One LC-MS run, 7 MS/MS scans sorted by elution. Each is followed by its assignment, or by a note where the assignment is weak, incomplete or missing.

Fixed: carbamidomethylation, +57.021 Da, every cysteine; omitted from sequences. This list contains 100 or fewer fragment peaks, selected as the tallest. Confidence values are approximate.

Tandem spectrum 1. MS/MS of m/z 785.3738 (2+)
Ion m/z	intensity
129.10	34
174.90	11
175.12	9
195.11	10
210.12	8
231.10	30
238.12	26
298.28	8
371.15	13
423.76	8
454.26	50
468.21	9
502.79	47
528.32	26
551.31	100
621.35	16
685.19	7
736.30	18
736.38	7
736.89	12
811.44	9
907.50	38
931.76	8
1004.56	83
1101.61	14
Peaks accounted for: 175.12 = y1 +R | 528.32 = y5 | 907.50 = y9 | 454.26 = y9++ | 1004.56 = y10 +P | 502.79 = y10++ | 1101.61 = y11 +P | 551.31 = y11++ | 231.10 = b2 +TE | 621.35 = y13-H3PO4++ | 371.15 = b4-H3PO4 | 468.21 = b5-H3PO4 | 736.38 = precursor-H3PO4++ | 195.11 = PP internal | 736.89 = precursor-H3PO4++ M+1
Interpretation: TEGT[Phospho]PPPPGQPAKGR
Conf.: 90%
Competing matches: none in contention

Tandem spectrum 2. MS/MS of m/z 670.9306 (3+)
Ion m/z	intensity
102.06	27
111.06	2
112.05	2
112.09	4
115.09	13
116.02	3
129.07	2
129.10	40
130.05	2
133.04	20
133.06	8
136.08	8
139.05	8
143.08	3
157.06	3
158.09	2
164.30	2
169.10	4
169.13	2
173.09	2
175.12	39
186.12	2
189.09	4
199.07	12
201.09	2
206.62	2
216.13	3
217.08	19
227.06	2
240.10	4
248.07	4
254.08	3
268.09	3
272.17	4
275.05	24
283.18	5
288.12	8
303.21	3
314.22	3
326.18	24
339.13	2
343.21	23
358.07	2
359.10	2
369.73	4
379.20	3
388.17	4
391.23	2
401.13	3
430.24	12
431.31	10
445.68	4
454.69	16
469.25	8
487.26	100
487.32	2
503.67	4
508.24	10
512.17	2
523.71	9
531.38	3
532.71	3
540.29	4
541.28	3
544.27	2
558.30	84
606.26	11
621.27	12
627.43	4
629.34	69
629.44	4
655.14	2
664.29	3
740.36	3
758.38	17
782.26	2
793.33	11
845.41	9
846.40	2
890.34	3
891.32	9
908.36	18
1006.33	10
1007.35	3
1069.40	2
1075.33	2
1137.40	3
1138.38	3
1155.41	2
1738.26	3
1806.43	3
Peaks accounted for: 175.12 = y1 +R | 343.21 = y3 +PA | 430.24 = y4 +S | 487.26 = y5 +G | 558.30 = y6 +A | 629.34 = y7 +A | 758.38 = y8 +E | 845.41 = y9 +S | 216.13 = b2 +KS | 379.20 = b3 +Y | 508.24 = b4 +E | 503.67 = b8++ | 158.09 = y1-NH3 | 326.18 = y3-NH3 | 206.62 = y4-H2O++ | 469.25 = y5-H2O | 540.29 = y6-H2O | 541.28 = y6-NH3 | 664.29 = b6-H3PO4 | 793.33 = b7-H3PO4 | 908.36 = b8-H3PO4 | 454.69 = b8-H3PO4++ | 115.09 = AA-CO internal | 129.07 = AG internal | 143.08 = AA internal | 169.10 = PA internal | 173.09 = EA-CO internal | 189.09 = SE-CO internal | 199.07 = SE-H2O internal | 201.09 = EA internal | 217.08 = SE internal | 248.07 = CS internal | 288.12 = SEA internal | 102.06 = immonium E | 112.09 = immonium R-NH3 | 133.04 = immonium C(cam) | 136.08 = immonium Y
Interpretation: KSYES[Phospho]SEDCSEAAGSPAR
Conf.: 70%
Competing matches: KSYESS[Phospho]EDCSEAAGSPAR (25%)

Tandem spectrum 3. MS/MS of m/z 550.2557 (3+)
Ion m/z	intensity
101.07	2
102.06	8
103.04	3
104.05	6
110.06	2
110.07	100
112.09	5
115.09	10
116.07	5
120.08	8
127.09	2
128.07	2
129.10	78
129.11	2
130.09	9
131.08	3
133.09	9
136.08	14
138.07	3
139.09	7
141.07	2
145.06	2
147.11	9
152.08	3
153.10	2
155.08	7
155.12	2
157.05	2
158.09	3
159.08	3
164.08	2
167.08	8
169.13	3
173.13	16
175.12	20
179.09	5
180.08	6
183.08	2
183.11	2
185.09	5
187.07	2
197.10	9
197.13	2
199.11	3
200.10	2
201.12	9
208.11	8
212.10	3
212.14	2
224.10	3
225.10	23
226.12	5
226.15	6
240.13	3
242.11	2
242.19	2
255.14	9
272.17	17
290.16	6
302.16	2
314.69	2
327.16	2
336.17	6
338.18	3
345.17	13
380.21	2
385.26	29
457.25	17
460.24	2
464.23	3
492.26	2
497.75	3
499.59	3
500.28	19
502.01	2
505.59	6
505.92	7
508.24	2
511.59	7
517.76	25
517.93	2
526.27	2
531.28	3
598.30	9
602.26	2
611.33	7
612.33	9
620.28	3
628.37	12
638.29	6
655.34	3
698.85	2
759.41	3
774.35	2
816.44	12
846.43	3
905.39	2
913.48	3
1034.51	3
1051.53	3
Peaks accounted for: 175.12 = y1 +R | 272.17 = y2 +P | 385.26 = y3 +I | 500.28 = y4 +D | 628.37 = y5 +K | 314.69 = y5++ | 759.41 = y6 +M | 380.21 = y6++ | 816.44 = y7 +G | 457.25 = y8++ +P | 225.10 = b2 +HS | 338.18 = b3 +L | 158.09 = y1-NH3 | 255.14 = y2-NH3 | 464.23 = b5-H2O | 638.29 = b7-H3PO4 | 197.10 = a2 | 345.17 = SLSG internal | 104.05 = immonium M | 110.07 = immonium H | 112.09 = immonium R-NH3 | 129.11 = immonium R
Interpretation: HSLSGSS[Phospho]PGMKDIPR
Conf.: 50%
Competing matches: HSLS[Phospho]GSSPGMKDIPR (30%); HSLSGS[Phospho]SPGMKDIPR (15%)

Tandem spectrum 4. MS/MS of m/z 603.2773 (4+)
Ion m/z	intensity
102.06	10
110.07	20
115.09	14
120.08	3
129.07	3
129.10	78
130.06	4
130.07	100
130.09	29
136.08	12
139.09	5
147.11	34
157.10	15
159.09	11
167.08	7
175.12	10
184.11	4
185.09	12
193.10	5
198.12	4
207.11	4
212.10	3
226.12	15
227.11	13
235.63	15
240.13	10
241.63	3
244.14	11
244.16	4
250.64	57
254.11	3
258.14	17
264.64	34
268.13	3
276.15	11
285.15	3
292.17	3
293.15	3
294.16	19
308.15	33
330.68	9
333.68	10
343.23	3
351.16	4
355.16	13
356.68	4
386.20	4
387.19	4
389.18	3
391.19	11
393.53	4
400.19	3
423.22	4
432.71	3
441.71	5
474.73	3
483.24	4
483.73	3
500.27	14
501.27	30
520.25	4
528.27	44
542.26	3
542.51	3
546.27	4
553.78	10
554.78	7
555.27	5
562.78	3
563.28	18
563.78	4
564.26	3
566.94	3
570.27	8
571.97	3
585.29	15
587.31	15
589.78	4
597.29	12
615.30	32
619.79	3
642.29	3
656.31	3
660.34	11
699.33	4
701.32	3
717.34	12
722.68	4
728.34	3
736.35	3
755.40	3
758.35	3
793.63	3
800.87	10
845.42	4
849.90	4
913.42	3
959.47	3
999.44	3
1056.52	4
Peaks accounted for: 147.11 = y1 +K | 276.15 = y2 +E | 501.27 = y4 +PQ | 717.34 = y6 +DT | 845.42 = y7 +K | 423.22 = y7++ | 959.47 = y8 +N | 1056.52 = y9 +P | 244.14 = b2 +SR | 528.27 = b4 +FH | 264.64 = b4++ | 615.30 = b5 +S | 308.15 = b5++ | 356.68 = b6++ +P | 400.19 = b7++ +S | 129.10 = y1-H2O | 130.09 = y1-NH3 | 258.14 = y2-H2O | 386.20 = y3-H2O | 387.19 = y3-NH3 | 585.29 = y5-NH3 | 293.15 = y5-NH3++ | 699.33 = y6-H2O | 520.25 = y9-NH3++ | 563.28 = y10-H3PO4++ | 656.31 = y11-H3PO4++ | 800.87 = y14-H3PO4++ | 227.11 = b2-NH3 | 597.29 = b5-H2O | 391.19 = b7-H2O++ | 441.71 = b8-H2O++ | 500.27 = a4 | 157.10 = SP-CO internal | 167.08 = SP-H2O internal | 184.11 = PN-CO internal | 185.09 = SP internal | 198.12 = PQ-CO internal | 212.10 = PN internal | 226.12 = PQ internal | 355.16 = PQE internal | 389.18 = TTW internal | 102.06 = immonium E | 110.07 = immonium H | 120.08 = immonium F | 159.09 = immonium W
Interpretation: SRFHSPSTTWS[Phospho]PNKDTPQEK
Conf.: 85%
Competing matches: SRFHSPS[Phospho]TTWSPNKDTPQEK (5%); SRFHSPST[Phospho]TWSPNKDTPQEK (5%)

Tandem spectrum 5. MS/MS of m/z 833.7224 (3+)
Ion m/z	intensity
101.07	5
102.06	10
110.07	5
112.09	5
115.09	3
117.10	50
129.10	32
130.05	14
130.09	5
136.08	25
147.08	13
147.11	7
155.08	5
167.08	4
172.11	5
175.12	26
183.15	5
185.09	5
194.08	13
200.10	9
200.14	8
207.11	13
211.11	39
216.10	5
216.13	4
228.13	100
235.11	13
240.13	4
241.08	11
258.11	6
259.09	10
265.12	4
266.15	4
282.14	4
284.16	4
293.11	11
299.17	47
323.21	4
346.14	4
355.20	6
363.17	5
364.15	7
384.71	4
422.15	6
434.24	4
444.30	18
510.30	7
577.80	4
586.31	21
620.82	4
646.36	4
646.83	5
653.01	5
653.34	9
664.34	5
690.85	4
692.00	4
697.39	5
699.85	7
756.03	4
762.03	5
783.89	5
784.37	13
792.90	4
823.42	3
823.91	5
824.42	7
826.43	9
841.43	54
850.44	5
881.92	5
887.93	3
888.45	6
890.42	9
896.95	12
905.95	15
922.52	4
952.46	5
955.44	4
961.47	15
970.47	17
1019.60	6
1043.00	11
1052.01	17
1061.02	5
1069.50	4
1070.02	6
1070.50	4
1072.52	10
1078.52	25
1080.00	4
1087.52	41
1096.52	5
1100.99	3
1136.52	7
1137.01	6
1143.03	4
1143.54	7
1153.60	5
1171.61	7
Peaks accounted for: 175.12 = y1 +R | 444.30 = y3 +LR | 646.36 = y5 +SD | 1171.61 = y10 | 586.31 = y10++ | 890.42 = y16++ | 1100.99 = y19++ +YEE | 1136.52 = y20++ +A | 228.13 = b2 +VQ | 299.17 = b3 +A | 1153.60 = y10-H2O | 577.80 = y10-NH3++ | 620.82 = y11-H3PO4++ | 664.34 = y12-H3PO4++ | 699.85 = y13-H3PO4++ | 792.90 = y15-H3PO4++ | 841.43 = y16-H3PO4++ | 881.92 = y16-NH3++ | 905.95 = y17-H3PO4++ | 970.47 = y18-H3PO4++ | 1052.01 = y19-H3PO4++ | 1087.52 = y20-H3PO4++ | 211.11 = b2-NH3 | 282.14 = b3-NH3 | 200.14 = a2 | 167.08 = PS-H2O internal | 172.11 = QA-CO internal | 185.09 = PS internal | 200.10 = QA internal | 207.11 = AY-CO internal | 235.11 = AY internal | 241.08 = EE-H2O internal | 259.09 = EE internal | 265.12 = YE-CO internal | 266.15 = PSV-H2O internal | 284.16 = PSV internal | 293.11 = YE internal | 346.14 = AYE-H2O internal | 355.20 = PSVA internal | 363.17 = QAY internal | 364.15 = AYE internal | 422.15 = YEE internal | 101.07 = immonium Q | 102.06 = immonium E | 112.09 = immonium R-NH3 | 136.08 = immonium Y
Interpretation: VQAYEEPSVASS[Phospho]PNGKESDLRR
Conf.: 95%
Competing matches: none in contention

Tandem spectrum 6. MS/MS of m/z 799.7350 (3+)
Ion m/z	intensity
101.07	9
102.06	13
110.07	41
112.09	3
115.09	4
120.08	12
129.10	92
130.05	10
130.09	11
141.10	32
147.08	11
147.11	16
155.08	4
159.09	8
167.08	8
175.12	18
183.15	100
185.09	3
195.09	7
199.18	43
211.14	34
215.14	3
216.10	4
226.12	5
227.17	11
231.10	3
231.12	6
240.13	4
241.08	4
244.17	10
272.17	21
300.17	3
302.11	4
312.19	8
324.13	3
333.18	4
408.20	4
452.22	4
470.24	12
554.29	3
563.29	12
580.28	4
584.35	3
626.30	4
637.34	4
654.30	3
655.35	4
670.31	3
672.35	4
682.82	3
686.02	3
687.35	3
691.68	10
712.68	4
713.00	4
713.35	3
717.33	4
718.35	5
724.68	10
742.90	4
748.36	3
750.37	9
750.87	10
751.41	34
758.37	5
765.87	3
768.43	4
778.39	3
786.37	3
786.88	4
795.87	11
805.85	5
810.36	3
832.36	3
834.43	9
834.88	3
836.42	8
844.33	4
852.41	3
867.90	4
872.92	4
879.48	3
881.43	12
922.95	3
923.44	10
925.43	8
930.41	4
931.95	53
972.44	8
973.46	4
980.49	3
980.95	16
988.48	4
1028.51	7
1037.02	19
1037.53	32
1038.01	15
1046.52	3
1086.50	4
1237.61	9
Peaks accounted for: 147.11 = y1 +K | 333.18 = y3 +GE | 470.24 = y4 +H | 655.35 = y6 +GK | 768.43 = y7 +L | 1237.61 = y11 | 930.41 = y17++ | 980.95 = y18++ +T | 227.17 = b2 +LI | 129.10 = y1-H2O | 130.09 = y1-NH3 | 452.22 = y4-H2O | 637.34 = y6-H2O | 751.41 = y7-NH3 | 879.48 = y8-NH3 | 881.43 = y17-H3PO4++ | 931.95 = y18-H3PO4++ | 972.44 = y18-NH3++ | 988.48 = y19-H3PO4++ | 1037.02 = y20-H3PO4++ | 199.18 = a2 | 216.10 = TGG internal | 312.19 = PIT internal | 324.13 = HGE internal | 101.07 = immonium Q | 102.06 = immonium E | 110.07 = immonium H | 112.09 = immonium R-NH3 | 1037.53 = y20-H3PO4++ M+1
Interpretation: LIPITGGNARS[Phospho]PEDQLGKHGEK
Conf.: 90%
Competing matches: none in contention

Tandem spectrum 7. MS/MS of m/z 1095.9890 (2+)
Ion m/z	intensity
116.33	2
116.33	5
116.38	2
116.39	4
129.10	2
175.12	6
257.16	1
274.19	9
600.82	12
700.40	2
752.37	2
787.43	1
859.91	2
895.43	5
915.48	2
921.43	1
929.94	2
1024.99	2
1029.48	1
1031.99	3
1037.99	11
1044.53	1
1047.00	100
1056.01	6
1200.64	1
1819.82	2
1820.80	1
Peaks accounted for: 175.12 = y1 +R | 274.19 = y2 +V | 700.40 = y6 | 787.43 = y7 +S | 915.48 = y9 +GA | 1044.53 = y10 +E | 1200.64 = y11 +R | 600.82 = y11++ | 752.37 = y14++ +STD | 859.91 = y16++ +SQ | 895.43 = y17++ +A | 257.16 = y2-NH3 | 929.94 = y18-H3PO4++ | 1819.82 = b18-H3PO4 | 1047.00 = precursor-H3PO4++
Interpretation: SFS[Phospho]ASQSTDREGASPVTEVR
Conf.: 90%
Competing matches: S[Phospho]FSASQSTDREGASPVTEVR (10%)

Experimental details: The sample is from Homo sapiens. Recorded for this sample: health: multiple myeloma; strain: AMO-1; extract: phosphopeptide enrichment (Fe3+-IMAC). Digestion was done with trypsin. Run on Q Exactive Plus, fragmented with HCD.